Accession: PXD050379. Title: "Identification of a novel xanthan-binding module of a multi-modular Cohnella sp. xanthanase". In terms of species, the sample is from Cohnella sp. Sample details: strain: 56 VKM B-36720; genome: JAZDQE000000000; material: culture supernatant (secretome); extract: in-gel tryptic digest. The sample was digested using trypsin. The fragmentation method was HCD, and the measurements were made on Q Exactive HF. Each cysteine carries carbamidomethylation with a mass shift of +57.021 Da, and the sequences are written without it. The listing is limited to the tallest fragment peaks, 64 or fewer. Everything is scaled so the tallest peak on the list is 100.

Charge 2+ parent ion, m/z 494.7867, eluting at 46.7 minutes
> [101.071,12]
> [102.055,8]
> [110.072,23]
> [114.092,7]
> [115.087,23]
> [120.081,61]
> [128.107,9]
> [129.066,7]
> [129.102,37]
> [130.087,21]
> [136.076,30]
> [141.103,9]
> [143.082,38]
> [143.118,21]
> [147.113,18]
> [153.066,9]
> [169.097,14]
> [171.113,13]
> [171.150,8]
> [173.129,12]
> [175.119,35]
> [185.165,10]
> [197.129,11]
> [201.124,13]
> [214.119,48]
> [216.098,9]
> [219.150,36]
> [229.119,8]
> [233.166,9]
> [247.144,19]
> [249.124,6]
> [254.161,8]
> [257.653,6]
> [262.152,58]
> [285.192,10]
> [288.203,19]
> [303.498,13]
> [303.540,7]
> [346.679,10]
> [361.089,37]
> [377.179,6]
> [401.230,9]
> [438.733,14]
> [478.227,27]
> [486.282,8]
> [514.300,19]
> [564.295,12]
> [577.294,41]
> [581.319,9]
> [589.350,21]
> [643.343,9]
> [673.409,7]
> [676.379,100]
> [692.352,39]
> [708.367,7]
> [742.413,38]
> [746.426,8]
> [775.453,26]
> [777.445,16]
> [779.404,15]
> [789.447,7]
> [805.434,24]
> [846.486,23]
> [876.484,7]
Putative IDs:
1) AAAVSGLMLR | confident
Formula: C42H77N13O12S; Mass error: +5.4 ppm; Intensity explained: 27%; Cleavages seen: 6 of 9; From protein: 2,3-diaminopropionate biosynthesis protein SbnB (KB449_27415, A0ABT6TS08); Protein positions: 113-122; Precursor neutral mass: 987.559 Da; Order not shown by the fragments: G6-M8
Labelled peaks:
| m/z | ion |
|---|---|
| 115.087 | a(2) |
| 143.082 | b(2) |
| 175.119 | y(1) |
| 214.119 | b(3) |
| 288.203 | y(2) |
| 589.350 | y(5) |
| 676.379 | y(6) |
| 775.453 | y(7) |
| 846.486 | y(8) |